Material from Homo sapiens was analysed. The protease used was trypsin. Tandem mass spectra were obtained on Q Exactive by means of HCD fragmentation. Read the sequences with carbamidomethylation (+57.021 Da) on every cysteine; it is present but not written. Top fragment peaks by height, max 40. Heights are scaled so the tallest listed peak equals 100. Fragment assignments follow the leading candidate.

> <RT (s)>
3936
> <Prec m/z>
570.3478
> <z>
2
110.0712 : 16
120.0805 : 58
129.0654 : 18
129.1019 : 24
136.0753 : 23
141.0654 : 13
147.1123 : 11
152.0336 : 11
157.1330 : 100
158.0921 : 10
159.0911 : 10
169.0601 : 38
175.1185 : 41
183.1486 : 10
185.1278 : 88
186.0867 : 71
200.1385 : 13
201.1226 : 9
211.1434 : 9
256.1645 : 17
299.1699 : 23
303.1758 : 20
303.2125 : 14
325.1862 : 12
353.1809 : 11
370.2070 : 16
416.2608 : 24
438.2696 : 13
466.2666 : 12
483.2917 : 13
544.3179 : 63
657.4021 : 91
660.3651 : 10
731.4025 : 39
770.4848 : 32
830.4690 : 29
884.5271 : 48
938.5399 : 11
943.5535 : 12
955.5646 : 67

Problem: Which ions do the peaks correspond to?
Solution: 175.1185 y1+, 303.1758 y2+, 416.2608 y3+, 544.3179 y4+, 657.4021 y5+, 770.4848 y6+, 884.5271 y7+, 955.5646 y8+, 185.1278 b2+, 256.1645 b3+, 370.2070 b4+, 483.2917 b5+, 158.0921 y1-NH3+, 938.5399 y8-NH3+, 353.1809 b4-NH3+, 466.2666 b5-NH3+, 157.1330 a2+, 186.0867 int AN, 299.1699 int LAN

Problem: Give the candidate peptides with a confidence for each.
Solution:
1) ALANLLQIQR [99%]

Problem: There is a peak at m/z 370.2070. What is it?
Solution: Ion b4+ is the peak at m/z 370.2070: the first 4 residues (ALAN), charge 1+.

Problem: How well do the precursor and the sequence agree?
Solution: Theory gives m/z 570.3484; the error is then -1.0 ppm.

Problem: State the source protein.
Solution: RNA transcription, translation and transport factor protein (RTRAF, Q9Y224), residues 136 to 145.

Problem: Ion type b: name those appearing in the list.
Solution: b2, b3, b4 and b5.